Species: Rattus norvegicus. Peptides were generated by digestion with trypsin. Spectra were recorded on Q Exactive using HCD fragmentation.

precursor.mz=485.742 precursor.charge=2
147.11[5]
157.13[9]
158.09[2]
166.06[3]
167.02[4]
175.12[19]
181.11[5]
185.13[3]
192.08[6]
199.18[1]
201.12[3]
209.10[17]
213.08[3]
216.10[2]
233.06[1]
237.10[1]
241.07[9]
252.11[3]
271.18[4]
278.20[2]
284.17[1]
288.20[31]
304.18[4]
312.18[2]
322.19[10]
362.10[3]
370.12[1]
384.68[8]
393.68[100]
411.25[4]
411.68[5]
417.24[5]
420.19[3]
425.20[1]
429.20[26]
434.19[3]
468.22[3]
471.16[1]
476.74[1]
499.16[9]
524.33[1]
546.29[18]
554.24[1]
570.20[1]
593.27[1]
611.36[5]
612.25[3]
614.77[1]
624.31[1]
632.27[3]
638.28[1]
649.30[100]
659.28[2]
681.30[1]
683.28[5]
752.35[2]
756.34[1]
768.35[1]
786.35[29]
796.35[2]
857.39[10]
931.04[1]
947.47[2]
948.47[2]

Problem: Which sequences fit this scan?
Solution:
- LAHCEELR: 0.99

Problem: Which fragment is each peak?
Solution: y1+ (175.12), y2+ (288.20), y3+ (417.24), y4+ (546.29), y5+ (649.30), y6+ (786.35), y6++ (393.68), y7+ (857.39), y7++ (429.20), b2+ (185.13), b3+ (322.19), b4+ (425.20), b5+ (554.24), b6+ (683.28), y1-NH3+ (158.09), y2-NH3+ (271.18), y5-NH3+ (632.27), y6-H2O+ (768.35), y6-H2O++ (384.68), y7-H2O++ (420.19), b3-H2O+ (304.18), a2+ (157.13), precursor-H2O++ (476.74), int AH-CO (181.11), int AH (209.10), int HC-CO (213.08), int CE (233.06), int HC (241.07), int CEE (362.10), int HCE (370.12), int HCEE (499.16)

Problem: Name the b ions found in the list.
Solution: b2, b3, b4, b5 and b6.

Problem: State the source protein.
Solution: Eukaryotic translation initiation factor 5B (Eif5b, B2GUV7), residues 846 to 853 (shared; other genes: 2).